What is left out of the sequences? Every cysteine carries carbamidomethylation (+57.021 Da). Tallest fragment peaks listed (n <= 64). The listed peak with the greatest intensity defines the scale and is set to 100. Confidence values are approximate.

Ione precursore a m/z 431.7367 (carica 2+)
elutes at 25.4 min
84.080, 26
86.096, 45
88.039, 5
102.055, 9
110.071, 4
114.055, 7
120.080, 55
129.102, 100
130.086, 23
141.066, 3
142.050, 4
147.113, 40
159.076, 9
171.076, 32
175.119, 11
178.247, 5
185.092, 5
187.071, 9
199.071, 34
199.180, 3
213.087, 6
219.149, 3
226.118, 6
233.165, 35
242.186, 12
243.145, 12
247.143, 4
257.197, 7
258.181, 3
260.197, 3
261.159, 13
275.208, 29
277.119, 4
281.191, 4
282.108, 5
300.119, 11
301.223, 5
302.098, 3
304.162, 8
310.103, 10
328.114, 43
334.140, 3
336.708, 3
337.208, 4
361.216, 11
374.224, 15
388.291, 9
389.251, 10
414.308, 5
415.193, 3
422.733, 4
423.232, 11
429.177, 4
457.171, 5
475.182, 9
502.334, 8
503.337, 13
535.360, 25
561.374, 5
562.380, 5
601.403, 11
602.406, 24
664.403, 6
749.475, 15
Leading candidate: [+26.0157]-DGEFLKK - fairly high, 85%; or something unlisted - very low, 15%
PTMs: an acetaldehyde adduct on the N-terminus
Calculated mass: 861.4596 Da
Intensity explained: 75%
Residues whose order the peaks leave open: none
Fragment assignments: 84.080 Imm-K-NH3, 86.096 Imm-L/I, 88.039 Imm-D, 102.055 Imm-E, 114.055 a1, 120.080 Imm-F, 129.102 y1-H2O, 130.086 y1-NH3, 142.050 b1, 147.113 y1, 159.076 internal GE-CO, 171.076 a2, 187.071 internal GE, 199.071 b2, 233.165 internal FL-CO, 242.186 internal LK, 257.197 y2-H2O, 258.181 y2-NH3, 261.159 internal FL, 275.208 y2, 277.119 internal EF, 300.119 a3, 310.103 b3-H2O, 328.114 b3, 334.140 internal GEF, 361.216 y6++, 388.291 y3, 389.251 internal FLK, 422.733 prec-H2O++, 457.171 b4-H2O, 475.182 b4, 535.360 y4, 664.403 y5

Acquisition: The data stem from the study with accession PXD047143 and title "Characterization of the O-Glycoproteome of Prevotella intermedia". The sample was obtained from Prevotella intermedia ATCC 25611 = DSM 20706. Sample conditions: strain: ATCC 25611. Protease for the digest: trypsin. The mass spectrometer was Orbitrap Fusion Lumos.